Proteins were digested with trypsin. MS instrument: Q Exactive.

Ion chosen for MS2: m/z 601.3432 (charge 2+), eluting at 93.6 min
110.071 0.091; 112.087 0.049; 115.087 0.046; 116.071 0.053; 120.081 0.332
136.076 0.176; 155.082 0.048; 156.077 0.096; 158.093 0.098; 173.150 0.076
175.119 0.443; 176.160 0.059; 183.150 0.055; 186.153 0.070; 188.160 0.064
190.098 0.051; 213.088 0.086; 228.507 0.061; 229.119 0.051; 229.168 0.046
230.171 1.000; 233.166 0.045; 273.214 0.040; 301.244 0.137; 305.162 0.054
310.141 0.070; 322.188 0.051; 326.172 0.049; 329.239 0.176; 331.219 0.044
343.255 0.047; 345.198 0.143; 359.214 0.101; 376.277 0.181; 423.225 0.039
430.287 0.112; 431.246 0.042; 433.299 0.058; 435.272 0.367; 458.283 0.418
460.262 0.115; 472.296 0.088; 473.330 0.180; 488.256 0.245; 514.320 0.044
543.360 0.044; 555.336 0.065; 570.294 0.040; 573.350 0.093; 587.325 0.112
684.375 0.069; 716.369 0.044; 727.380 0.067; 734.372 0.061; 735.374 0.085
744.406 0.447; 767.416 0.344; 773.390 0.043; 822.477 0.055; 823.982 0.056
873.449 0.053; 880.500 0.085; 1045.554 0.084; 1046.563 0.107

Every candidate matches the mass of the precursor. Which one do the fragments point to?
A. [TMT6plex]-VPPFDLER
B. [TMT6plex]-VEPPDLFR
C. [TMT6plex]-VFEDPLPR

Best fit: B
Compare the matched b and y ions: 3 for A, 10 for B and 3 for C.

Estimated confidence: 0.99
Assignments: cleaved tag 230.171 | y6 744.406 | y1 175.119 | b2 458.283 | y3 435.272 | b5 767.416 | imm(F) 120.081 | b1 329.239 | a1 301.244 | a2 430.287 | y1-NH3 158.093 | PD internal 213.088 | b6 880.500 | PPD internal 310.141 | y6-NH3 727.380 | b3 555.336 | y2-NH3 305.162 | y7 873.449 | DL internal 229.119 | y2 322.188 | PDL internal 326.172 | imm(R-NH3) 112.087 | PPDLF internal 570.294 | PPDL internal 423.225